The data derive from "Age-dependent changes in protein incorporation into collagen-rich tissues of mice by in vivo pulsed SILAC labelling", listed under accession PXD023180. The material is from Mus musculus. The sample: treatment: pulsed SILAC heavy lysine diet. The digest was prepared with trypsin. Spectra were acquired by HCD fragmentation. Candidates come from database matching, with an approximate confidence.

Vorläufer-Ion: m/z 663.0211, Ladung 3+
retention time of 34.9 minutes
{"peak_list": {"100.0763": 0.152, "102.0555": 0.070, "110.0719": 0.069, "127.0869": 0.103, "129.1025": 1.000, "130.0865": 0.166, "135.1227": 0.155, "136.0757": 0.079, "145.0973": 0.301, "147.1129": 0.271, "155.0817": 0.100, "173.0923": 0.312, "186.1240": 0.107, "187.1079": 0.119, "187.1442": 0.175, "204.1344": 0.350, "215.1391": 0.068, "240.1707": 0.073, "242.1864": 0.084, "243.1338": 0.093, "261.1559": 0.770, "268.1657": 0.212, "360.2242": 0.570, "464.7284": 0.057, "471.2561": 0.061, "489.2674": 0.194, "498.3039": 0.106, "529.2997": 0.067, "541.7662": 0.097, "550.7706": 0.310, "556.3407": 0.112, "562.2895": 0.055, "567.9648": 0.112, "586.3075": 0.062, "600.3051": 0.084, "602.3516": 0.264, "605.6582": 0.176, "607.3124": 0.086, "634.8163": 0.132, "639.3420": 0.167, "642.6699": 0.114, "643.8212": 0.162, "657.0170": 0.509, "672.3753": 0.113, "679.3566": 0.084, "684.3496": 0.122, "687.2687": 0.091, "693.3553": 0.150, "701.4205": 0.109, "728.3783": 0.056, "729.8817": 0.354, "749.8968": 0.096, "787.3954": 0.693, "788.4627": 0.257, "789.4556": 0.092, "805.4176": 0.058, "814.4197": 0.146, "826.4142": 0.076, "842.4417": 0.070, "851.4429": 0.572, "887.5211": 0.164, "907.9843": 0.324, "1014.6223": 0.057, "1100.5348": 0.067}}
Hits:
1) ATLKDDRGQDVSVLEVGGK: 0.99
PTMs: none; Calculated monoisotopic mass: 1986.0382 Da; Mass error: +1.7 ppm; Share of listed intensity explained: 83%; From protein: Myomesin 2 (Myom2, Q14BI5); Residues: 1200-1218; Taxon: Mus musculus; Neutral mass: 1986.041 Da; Residues whose order the peaks leave open: D6-D10
Fragment annotation:
147.1129 y1
204.1344 y2
261.1559 y3
360.2242 y4
489.2674 y5
602.3516 y6
701.4205 y7
887.5211 y9
729.8817 y14 2+
787.3954 y15 2+
851.4429 y16 2+
567.9648 y16 3+
907.9843 y17 2+
605.6582 y17 3+
639.3420 y18 3+
173.0923 b2
529.2997 b5
1100.5348 b10
550.7706 b10 2+
600.3051 b11 2+
643.8212 b12 2+
693.3553 b13 2+
749.8968 b14 2+
814.4197 b15 2+
129.1025 y1-H2O
130.0865 y1-NH3
186.1240 y2-H2O
187.1079 y2-NH3
471.2561 y5-H2O
842.4417 y16-H2O 2+
155.0817 b2-H2O
268.1657 b3-H2O
541.7662 b10-H2O 2+
634.8163 b12-H2O 2+
684.3496 b13-H2O 2+
805.4176 b15-H2O 2+
145.0973 a2
657.0170 p-H2O 3+
187.1442 internal TL-CO
215.1391 internal TL
242.1864 internal LK
243.1338 internal LE
102.0555 imm E